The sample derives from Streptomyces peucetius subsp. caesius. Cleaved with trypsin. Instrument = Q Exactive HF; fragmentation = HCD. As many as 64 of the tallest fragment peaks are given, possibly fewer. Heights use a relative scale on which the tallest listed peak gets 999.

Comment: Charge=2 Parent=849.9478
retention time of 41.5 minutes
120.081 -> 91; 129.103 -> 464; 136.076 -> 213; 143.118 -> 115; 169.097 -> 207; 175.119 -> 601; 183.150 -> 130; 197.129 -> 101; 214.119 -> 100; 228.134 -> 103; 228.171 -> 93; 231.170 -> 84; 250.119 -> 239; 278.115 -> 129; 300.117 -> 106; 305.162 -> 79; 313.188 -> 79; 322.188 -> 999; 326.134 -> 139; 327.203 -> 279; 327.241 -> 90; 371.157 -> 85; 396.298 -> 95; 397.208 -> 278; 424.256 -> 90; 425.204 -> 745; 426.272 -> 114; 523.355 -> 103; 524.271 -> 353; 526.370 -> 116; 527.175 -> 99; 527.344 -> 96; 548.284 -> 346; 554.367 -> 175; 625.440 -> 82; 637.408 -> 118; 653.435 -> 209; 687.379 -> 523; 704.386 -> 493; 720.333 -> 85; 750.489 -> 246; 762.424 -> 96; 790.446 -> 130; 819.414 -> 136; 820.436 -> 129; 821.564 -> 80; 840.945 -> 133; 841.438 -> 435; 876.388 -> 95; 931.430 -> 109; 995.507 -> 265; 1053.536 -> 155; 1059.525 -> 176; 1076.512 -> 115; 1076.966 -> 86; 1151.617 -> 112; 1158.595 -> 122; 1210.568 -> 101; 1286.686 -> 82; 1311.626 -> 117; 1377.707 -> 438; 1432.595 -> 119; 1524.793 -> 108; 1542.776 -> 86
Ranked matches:
1. LN[Ammonia-loss]DVVVKEDRPEFR	tentative, 55%
2. other	tentative, 45%
Interpreted peaks:
y1: 175.119
y2: 322.188
y4: 548.284
y5: 704.386
y6: 819.414
y11++: 687.379
b3: 326.134
b4: 425.204
b5: 524.271
b9: 995.507
b10: 1151.617
b12: 1377.707
y2-NH3: 305.162
y7-NH3: 931.430
y8-NH3: 1059.525
y9-NH3: 1158.595
a4: 397.208
precursor-H2O++: 840.945
precursor-NH3++: 841.438
internal VK: 228.171
internal VVK: 327.241
Imm-F: 120.081